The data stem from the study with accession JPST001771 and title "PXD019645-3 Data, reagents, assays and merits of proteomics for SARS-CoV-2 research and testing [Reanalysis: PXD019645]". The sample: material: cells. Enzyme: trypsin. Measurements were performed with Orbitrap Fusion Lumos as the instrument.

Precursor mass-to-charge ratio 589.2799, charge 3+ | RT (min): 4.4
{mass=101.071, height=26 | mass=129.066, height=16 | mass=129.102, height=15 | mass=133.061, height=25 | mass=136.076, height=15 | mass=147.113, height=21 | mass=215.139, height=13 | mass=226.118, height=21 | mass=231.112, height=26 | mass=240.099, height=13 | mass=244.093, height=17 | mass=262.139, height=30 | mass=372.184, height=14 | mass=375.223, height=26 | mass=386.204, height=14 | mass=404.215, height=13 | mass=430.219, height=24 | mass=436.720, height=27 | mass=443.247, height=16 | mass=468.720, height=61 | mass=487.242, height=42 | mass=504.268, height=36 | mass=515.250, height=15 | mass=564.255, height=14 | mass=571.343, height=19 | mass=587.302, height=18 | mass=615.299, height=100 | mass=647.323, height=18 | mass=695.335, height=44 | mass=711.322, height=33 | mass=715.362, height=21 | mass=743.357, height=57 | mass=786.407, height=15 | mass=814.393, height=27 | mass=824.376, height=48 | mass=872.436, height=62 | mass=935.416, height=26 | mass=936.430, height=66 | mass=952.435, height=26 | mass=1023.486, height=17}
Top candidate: RSWGQQAQEYQEQK (confidence 99%)
Modified residues: none
Calculated monoisotopic mass: 1764.8180 Da
Precursor mass error: -0.1 ppm
Explained intensity: 50%
Measured neutral mass: 1764.818 Da
Order not fixed by the main ion series: R1-W3, Y10-Q11, E12-Q13
Assigned peaks: 147.113 (y1 +K), 404.215 (y3 +EQ), 695.335 (y5 +YQ), 824.376 (y6 +E), 952.435 (y7 +Q), 430.219 (b3 +RSW), 487.242 (b4 +G), 615.299 (b5 +Q), 743.357 (b6 +Q), 372.184 (b6^2+), 814.393 (b7 +A), 129.102 (y1-H2O), 386.204 (y3-H2O), 515.250 (y4-NH3), 935.416 (y7-NH3), 587.302 (a5), 715.362 (a6), 101.071 (Q immonium), 136.076 (Y immonium)